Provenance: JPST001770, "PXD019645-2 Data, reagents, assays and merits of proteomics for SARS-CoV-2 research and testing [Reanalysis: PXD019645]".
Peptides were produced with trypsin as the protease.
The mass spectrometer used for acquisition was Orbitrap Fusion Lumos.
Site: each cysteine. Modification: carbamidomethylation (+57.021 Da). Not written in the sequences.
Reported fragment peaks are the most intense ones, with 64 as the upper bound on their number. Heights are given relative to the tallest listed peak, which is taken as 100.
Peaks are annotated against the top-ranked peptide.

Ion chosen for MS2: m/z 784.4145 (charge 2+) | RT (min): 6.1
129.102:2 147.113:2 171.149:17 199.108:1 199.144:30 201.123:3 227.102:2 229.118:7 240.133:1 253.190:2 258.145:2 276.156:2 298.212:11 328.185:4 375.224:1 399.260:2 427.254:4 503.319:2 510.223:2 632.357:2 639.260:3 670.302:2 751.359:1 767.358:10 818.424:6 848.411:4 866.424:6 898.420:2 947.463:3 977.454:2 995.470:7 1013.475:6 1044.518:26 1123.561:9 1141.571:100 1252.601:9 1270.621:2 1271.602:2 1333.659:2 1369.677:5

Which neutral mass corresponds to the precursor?
1566.814 Da. Working: subtract the proton mass 1.00728 from the m/z, then multiply by 2.

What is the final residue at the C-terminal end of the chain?
Lysine, K.

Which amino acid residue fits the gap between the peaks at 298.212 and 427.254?
Observed difference: 129.042. Matching residue: glutamate (E). Residue mass: 129.043.

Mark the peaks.
147.113 (y1 +K), 276.156 (y2 +E), 375.224 (y3 +V), 503.319 (y4 +K), 632.357 (y5 +E), 818.424 (y7 +GE), 947.463 (y8 +E), 1044.518 (y9 +P), 1141.571 (y10 +P), 1270.621 (y11 +E), 1369.677 (y12 +V), 199.144 (b2 +VV), 298.212 (b3 +V), 427.254 (b4 +E), 129.102 (y1-H2O), 258.145 (y2-H2O), 1123.561 (y10-H2O), 1252.601 (y11-H2O), 171.149 (a2), 399.260 (a4), 199.108 (internal-EP-CO), 201.123 (internal-VE-CO), 227.102 (internal-EP), 229.118 (internal-VE), 328.185 (internal-VVE), 639.260 (internal-PPEGEE), 670.302 (internal-PEGEEK)

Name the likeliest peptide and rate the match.
VVVEPPEGEEKVEK (confidence 99%)

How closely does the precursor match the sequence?
The calculated m/z comes out at 784.4143, for an error of +0.2 ppm.

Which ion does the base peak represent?
Ion y10 is the peak at m/z 1141.571: the last 10 residues (PPEGEEKVEK), charge 1+.